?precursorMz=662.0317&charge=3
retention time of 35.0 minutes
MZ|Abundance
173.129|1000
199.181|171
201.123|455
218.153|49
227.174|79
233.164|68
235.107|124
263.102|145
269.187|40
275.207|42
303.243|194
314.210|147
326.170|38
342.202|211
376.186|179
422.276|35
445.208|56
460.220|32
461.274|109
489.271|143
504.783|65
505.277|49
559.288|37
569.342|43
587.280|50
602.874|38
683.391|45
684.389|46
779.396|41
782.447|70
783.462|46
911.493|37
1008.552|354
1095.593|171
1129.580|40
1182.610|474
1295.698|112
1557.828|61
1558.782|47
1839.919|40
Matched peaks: {"173.129": "a2", "199.181": "internal LI-CO", "201.123": "b2", "227.174": "internal LI", "235.107": "internal DF-CO", "263.102": "internal DF", "275.207": "y2", "314.210": "b3", "326.170": "internal PEV", "342.202": "y5++", "376.186": "internal IDF", "422.276": "y3", "489.271": "internal LIDF", "504.783": "y8++", "569.342": "y4", "587.280": "internal PEVNF", "683.391": "y5", "779.396": "y13++", "782.447": "y6", "911.493": "y7", "1008.552": "y8", "1095.593": "y9", "1182.610": "y10", "1295.698": "y11"}
Peptide call: TVLIDFISSPEVNFFKK, 0.99
PTMs: none
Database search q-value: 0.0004
Order not fixed by the main ion series: T1-V2, D5-F6

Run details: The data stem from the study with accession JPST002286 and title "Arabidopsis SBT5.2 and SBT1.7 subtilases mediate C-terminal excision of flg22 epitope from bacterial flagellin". Conditions of this sample: organism: Arabidopsis thaliana; strain: Columbia; material: native 2D gel piece of submerged culture medium; genotype: wild type; medium: B5 liquid medium with 1% sucrose; extract: in-gel Lys-C/trypsin digest. Digestion of the proteins employed trypsin. The spectra come from Q Exactive, and fragmentation was by HCD.